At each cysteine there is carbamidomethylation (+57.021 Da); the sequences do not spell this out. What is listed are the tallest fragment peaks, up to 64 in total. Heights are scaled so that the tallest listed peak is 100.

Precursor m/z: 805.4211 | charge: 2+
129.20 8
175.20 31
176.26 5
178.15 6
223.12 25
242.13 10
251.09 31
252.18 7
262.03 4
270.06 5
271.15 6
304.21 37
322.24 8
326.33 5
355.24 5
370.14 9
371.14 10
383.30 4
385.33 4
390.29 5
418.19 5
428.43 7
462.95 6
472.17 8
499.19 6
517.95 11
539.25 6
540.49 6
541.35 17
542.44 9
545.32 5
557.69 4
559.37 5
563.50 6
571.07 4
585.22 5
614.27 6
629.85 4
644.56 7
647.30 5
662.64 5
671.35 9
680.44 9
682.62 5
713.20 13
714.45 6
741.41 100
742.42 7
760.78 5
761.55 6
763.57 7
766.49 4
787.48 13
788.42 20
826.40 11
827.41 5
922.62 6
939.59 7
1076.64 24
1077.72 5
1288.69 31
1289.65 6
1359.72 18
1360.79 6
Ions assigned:
- 175.20: y1
- 223.12: a2
- 251.09: b2
- 304.21: b3-H2O
- 322.24: b3
- 472.17: y3
- 585.22: y4
- 671.35: b6
- 680.44: y11^2+
- 713.20: y5
- 766.49: b7-H2O
- 826.40: y6
- 827.41: y6 iso1
- 939.59: y7
- 1076.64: y8
- 1077.72: y8 iso1
- 1288.69: y10
- 1289.65: y10 iso1
- 1359.72: y11
- 1360.79: y11 iso1
Suggested sequence: HLAPDHLLQICHR (prob. 99%)
Modifications: only the fixed ones
Molecular formula: C70H112N24O18S
Theoretical neutral mass: 1608.8307 Da
Precursor error: -1.9 ppm
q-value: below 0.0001
Protein: PH-interacting protein (PHIP, Q8WWQ0)
Residues: 69-81
Protein's organism: Homo sapiens
Observed mass: 1608.828 Da

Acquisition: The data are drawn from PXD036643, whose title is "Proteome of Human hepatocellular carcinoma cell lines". Species sampled: Homo sapiens. Recorded for this sample: run type: fraction series; strain: HCCLM3; material: cultured cells; health: hepatocellular carcinoma; medium: DMEM with 10% fetal bovine serum; extract: whole-cell lysate tryptic peptides, high-pH reversed-phase fractionated; fraction: 6. Proteins were subjected to digestion with trypsin. Acquisition details: instrument Q Exactive HF, fragmentation HCD. The fragment scans are low resolution (about ±0.5 m/z).